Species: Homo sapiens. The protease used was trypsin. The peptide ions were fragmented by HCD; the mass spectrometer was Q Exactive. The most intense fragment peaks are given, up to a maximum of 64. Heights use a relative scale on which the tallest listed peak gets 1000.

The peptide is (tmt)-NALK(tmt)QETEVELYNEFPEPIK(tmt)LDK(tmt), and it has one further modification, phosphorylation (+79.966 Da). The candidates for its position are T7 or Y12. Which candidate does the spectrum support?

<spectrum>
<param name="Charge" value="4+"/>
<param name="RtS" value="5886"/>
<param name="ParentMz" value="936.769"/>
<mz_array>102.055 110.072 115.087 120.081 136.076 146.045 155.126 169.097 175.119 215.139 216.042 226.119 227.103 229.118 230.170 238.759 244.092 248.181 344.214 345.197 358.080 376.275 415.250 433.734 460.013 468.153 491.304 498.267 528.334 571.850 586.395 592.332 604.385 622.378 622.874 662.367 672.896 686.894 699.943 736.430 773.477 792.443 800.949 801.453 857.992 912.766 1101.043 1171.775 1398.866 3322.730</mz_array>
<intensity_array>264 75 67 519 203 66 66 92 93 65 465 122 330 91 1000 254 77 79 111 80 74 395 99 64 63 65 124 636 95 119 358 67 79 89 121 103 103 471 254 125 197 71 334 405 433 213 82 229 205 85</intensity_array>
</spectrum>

The site that agrees with b8++ at 686.894, b9++ at 736.430 and b10++ at 800.949 is Y12 and not T7. (tmt)-NALK(tmt)QETEVELY(ph)NEFPEPIK(tmt)LDK(tmt), with Y12 as the site.

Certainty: secure, 99%
Peaks accounted for: 102.055 E immonium; 120.081 F immonium; 136.076 Y immonium; 216.042 Y(ph) immonium; 230.170 tag ion; 344.214 b1; 376.275 y1; 415.250 b2; 491.304 y2; 528.334 b3; 571.850 b6++; 586.395 y6++; 604.385 y3; 622.378 b7++; 622.874 b7++ M+1; 686.894 b8++; 736.430 b9++; 792.443 b10-NH3++; 800.949 b10++; 801.453 b10++ M+1; 1171.775 y6